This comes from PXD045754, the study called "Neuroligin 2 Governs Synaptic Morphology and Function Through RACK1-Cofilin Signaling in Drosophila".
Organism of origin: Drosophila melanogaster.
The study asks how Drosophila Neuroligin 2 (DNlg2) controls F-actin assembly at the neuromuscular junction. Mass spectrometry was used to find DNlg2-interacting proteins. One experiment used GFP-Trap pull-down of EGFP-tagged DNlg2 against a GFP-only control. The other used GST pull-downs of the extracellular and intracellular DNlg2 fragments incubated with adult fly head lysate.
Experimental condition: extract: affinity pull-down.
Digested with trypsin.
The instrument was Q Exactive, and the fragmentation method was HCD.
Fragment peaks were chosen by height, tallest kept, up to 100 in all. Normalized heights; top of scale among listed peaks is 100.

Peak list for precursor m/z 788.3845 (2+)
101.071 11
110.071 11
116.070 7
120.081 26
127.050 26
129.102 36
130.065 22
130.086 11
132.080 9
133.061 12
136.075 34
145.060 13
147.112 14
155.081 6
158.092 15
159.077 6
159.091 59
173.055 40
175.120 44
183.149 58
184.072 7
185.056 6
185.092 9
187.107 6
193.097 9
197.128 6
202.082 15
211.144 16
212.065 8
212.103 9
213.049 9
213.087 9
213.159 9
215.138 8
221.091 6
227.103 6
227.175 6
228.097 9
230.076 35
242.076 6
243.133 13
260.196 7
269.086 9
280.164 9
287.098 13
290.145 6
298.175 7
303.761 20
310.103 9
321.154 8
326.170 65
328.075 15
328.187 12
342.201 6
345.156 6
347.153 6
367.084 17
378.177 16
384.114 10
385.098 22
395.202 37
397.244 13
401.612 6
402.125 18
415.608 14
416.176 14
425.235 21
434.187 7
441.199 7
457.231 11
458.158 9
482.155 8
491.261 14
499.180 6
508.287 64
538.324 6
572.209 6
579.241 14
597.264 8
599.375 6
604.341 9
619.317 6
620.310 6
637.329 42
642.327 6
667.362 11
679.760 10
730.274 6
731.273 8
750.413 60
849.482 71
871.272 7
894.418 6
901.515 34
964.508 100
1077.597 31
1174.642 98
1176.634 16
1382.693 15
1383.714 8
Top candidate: GDNDPIDVIEIGYR
Estimated confidence: very high
Mods: none | Precursor error: -2.0 ppm | Bond coverage: 11 of 13 | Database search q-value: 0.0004 | Measured neutral mass: 1574.754 Da
Fragment annotation: 175.120: y1, 395.202: y3, 508.287: y4, 637.329: y5, 750.413: y6, 849.482: y7, 964.508: y8, 1077.597: y9, 1174.642: y10, 173.055: b2, 287.098: b3, 402.125: b4, 499.180: b5, 158.092: y1-NH3, 321.154: y2-NH3, 378.177: y3-NH3, 491.261: y4-NH3, 619.317: y5-H2O, 269.086: b3-H2O, 384.114: b4-H2O, 385.098: b4-NH3, 482.155: b5-NH3, 145.060: a2, 183.149: int. PI-CO, 185.092: int. DP-CO, 193.097: int. GY-CO, 202.082: int. DN-CO, 211.144: int. PI, 213.087: int. DP, 213.159: int. VI, 215.138: int. IE-CO, 221.091: int. GY, 230.076: int. DN, 243.133: int. IE, 326.170: int. DPI, 328.187: int. IDV, 342.201: int. VIE, 441.199: int. DPID, 457.231: int. DVIE, 538.324: int. PIDVI, 667.362: int. PIDVIE, 136.075: Imm-Y